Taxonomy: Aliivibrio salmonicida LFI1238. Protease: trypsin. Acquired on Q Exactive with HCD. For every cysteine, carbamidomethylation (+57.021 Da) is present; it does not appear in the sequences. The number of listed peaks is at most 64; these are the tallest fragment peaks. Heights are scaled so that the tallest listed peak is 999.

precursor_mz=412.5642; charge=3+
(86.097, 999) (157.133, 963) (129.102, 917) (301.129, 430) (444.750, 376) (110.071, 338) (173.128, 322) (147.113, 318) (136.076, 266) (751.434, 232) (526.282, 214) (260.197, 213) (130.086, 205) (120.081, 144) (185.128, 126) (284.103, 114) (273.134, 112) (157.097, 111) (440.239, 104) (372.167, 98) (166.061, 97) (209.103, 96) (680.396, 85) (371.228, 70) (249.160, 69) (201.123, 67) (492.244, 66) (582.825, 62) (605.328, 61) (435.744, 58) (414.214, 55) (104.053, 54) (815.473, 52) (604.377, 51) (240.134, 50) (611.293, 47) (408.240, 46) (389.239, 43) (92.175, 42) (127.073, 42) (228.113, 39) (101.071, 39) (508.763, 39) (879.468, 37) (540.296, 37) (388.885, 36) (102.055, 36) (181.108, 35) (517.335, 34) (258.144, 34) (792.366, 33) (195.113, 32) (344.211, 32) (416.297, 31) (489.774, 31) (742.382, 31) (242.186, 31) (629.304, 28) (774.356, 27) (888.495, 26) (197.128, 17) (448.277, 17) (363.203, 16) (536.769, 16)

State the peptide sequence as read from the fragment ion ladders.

The precursor appears at m/z 412.5642 with charge 3+; its neutral mass is 1234.671 Da.

For the y series, read from the C-terminus and start from water plus a proton (19.018):
y1 147.113: +128.095 = K
y2 260.197: +113.084 = L/I
y3 389.239: +129.042 = E
y4 517.335: +128.096 = K
y5 680.396: +163.061 = Y
y6 751.434: +71.038 = A
y7 888.495: +137.061 = H
Difference between MH+ and the last y ion: 347.18 = an unread stretch

That gives {347.18}HAYKELK; these steps do not settle the rest. Each L may be isoleucine.

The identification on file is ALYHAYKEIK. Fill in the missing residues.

The gap of 347.18 is ALY, calculated 347.185.
Peptide mass: 1234.671 Da (calculated).

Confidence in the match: near certain
Annotation:
imm. L/I: 86.10
imm. E: 102.06
imm. H: 110.07
y1-H2O: 129.10
y1-NH3: 130.09
imm. Y: 136.08
y1: 147.11
a2: 157.13
internal HA-CO: 181.11
b2: 185.13
internal HA: 209.10
y2-H2O: 242.19
y2: 260.20
internal YH-CO: 273.13
internal YH: 301.13
internal AYK: 363.20
y3-H2O: 371.23
internal YHA: 372.17
y9(3+): 388.89
y3: 389.24
internal LYH: 414.21
y7-H2O(2+): 435.74
y7(2+): 444.75
internal AYKE: 492.24
y4: 517.34
y8(2+): 526.28
y9(2+): 582.83
y5: 680.40
y6: 751.43
y7: 888.50
Likely also present: GVTVGAM(+15.99)TSLRK, charge 3, m/z 412.56; its peaks: b2 157.10, b3 258.14, y3 416.30, y5 604.38, y8 879.47